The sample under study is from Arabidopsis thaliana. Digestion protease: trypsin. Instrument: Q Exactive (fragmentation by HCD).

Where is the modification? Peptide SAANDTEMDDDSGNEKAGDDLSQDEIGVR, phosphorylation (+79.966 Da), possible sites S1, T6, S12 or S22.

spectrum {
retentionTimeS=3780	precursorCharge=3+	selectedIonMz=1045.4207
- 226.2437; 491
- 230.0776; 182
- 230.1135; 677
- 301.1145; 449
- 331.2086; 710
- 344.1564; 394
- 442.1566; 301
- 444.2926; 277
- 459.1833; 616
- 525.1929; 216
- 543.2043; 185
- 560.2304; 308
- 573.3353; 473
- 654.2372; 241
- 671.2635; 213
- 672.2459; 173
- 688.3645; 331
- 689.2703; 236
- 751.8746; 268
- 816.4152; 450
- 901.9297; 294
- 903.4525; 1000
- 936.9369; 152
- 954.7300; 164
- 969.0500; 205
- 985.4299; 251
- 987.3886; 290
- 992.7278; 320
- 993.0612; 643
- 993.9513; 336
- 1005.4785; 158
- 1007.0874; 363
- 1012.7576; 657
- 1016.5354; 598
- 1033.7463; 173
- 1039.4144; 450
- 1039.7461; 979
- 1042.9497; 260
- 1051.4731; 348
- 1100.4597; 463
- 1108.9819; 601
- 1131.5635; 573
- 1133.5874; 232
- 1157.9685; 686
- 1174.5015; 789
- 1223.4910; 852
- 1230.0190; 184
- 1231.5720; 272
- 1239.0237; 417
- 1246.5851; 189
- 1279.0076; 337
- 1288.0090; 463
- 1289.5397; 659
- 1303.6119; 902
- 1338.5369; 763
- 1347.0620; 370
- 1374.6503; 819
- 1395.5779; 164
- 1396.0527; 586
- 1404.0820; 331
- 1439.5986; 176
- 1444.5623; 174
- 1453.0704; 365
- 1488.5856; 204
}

The peptide is SAANDTEMDDDS(ph)GNEKAGDDLSQDEIGVR, with the modification on S12. Looking at y20^2 at 1100.4597, y21^2 at 1157.9685 and y22^2 at 1223.4910, the match is with S12, not with T6. The evidence from y8 at 903.4525, y12 at 1303.6119 and y13 at 1374.6503 fits S12 and not S22. Checked against y21^2 at 1157.9685, y22^2 at 1223.4910 and y24^2 at 1338.5369: S12 fits, no fit for S1.

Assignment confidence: 99%
Labelled peaks: 230.0776 [int. ND], 230.1135 [b3], 301.1145 [int. AND], 331.2086 [y3], 344.1564 [b4], 442.1566 [b5-NH3], 444.2926 [y4], 459.1833 [b5], 543.2043 [b6-NH3], 560.2304 [b6], 573.3353 [y5], 671.2635 [b7-H2O], 672.2459 [b7-NH3], 688.3645 [y6], 689.2703 [b7], 751.8746 [y14^2], 816.4152 [y7], 901.9297 [y17^2], 903.4525 [y8], 969.0500 [y26^3], 985.4299 [y18^2], 992.7278 [y27^3], 993.0612 [y27^3+i], 993.9513 [y19-H3PO4^2], 1012.7576 [p-H3PO4^3], 1016.5354 [y9], 1039.4144 [p-H2O^3], 1039.7461 [p-NH3^3], 1042.9497 [y19^2], 1051.4731 [y20-H3PO4^2], 1100.4597 [y20^2], 1108.9819 [y21-H3PO4^2], 1131.5635 [y10], 1157.9685 [y21^2], 1174.5015 [y22-H3PO4^2], 1223.4910 [y22^2], 1239.0237 [y23-H3PO4^2], 1246.5851 [y11], 1279.0076 [y23-H2O^2], 1288.0090 [y23^2], 1289.5397 [y24-H3PO4^2], 1303.6119 [y12], 1338.5369 [y24^2], 1347.0620 [y25-H3PO4^2], 1374.6503 [y13], 1396.0527 [y25^2], 1404.0820 [y26-H3PO4^2], 1439.5986 [y27-H3PO4^2], 1444.5623 [y26-NH3^2], 1453.0704 [y26^2], 1488.5856 [y27^2]